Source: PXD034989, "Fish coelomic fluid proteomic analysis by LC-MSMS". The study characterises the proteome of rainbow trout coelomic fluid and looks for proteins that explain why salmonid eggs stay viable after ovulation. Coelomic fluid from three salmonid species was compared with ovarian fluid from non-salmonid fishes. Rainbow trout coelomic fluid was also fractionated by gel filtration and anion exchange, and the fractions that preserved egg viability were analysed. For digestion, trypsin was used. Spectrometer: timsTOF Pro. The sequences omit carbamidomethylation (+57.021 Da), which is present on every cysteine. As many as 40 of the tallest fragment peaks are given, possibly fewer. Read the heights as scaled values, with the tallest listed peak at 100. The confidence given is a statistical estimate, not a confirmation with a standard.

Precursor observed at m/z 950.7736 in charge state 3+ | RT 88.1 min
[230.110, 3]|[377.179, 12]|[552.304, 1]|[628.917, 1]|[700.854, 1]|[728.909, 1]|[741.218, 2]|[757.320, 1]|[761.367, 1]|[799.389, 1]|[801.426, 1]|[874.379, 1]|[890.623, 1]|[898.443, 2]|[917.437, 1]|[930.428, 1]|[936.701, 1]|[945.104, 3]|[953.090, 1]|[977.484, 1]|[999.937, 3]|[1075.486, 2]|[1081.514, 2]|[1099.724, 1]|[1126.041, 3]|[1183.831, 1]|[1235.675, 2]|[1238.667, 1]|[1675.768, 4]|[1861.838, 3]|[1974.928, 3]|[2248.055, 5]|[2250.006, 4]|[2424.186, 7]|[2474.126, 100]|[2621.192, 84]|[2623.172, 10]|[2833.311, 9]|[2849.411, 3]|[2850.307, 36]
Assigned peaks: 230.110 (b2) | 377.179 (b3) | 801.426 (y7) | 898.443 (y8-H2O) | 945.104 (precursor-NH3³⁺) | 1675.768 (y14) | 1861.838 (y15) | 1974.928 (y16) | 2248.055 (y18) | 2474.126 (y20) | 2621.192 (y21) | 2850.307 (precursor)
Best hit: TQFPESWLWEEIDLCDKCPTPAK
Match probability: 90%
Chemical formula: C128H188N30O40S2; Monoisotopic mass: 2849.3041 Da; Precursor error: -1.8 ppm; Intensity explained: 80%; Protein: Complement C3 (LOC113049641, A0A6P6K6U1); Protein positions: 755-777; Precursor neutral mass: 2849.299 Da; Residues whose order the peaks leave open: T1-Q2, P4-E5, S6-W7, E10-D16, K17-K23